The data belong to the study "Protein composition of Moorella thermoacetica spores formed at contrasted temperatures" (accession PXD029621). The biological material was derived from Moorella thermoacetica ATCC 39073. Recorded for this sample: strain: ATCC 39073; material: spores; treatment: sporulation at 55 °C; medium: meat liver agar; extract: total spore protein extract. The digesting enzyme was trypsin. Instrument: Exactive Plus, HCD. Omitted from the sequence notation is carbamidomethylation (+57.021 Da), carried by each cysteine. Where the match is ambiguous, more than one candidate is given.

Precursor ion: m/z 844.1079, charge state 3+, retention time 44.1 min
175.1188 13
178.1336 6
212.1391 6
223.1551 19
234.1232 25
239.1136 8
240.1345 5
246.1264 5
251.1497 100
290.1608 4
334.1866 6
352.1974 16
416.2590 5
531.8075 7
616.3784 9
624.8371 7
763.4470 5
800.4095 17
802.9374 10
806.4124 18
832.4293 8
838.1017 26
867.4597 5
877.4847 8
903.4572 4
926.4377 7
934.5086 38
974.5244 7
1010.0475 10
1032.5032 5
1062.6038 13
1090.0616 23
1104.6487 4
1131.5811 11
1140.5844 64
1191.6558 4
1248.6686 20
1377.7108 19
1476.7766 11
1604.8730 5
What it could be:
1. LHTCATLEKVEGEKGNFTVQIR	secure
PTMs: only the fixed ones
Precursor mass error: +0.4 ppm
Share of listed intensity explained: 85%
Bonds covered: 18 of 21
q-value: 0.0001
Annotation:
| m/z | ion |
|---|---|
| 175.1188 | y1 |
| 223.1551 | a2 |
| 239.1136 | int HT |
| 251.1497 | b2 |
| 334.1866 | b3-H2O |
| 352.1974 | b3 |
| 416.2590 | y3 |
| 531.8075 | y9++ |
| 616.3784 | y5 |
| 624.8371 | y11++ |
| 763.4470 | y6 |
| 802.9374 | y14++ |
| 806.4124 | y21+++ |
| 838.1017 | precursor-H2O+++ |
| 867.4597 | y15++ |
| 877.4847 | y7 |
| 926.4377 | b8 |
| 934.5086 | y8 |
| 974.5244 | y17++ |
| 1010.0475 | y18++ |
| 1062.6038 | y9 |
| 1090.0616 | y19++ |
| 1131.5811 | y20-H2O++ |
| 1140.5844 | y20++ |
| 1191.6558 | y10 |
| 1248.6686 | y11 |
| 1377.7108 | y12 |
| 1476.7766 | y13 |
| 1604.8730 | y14 |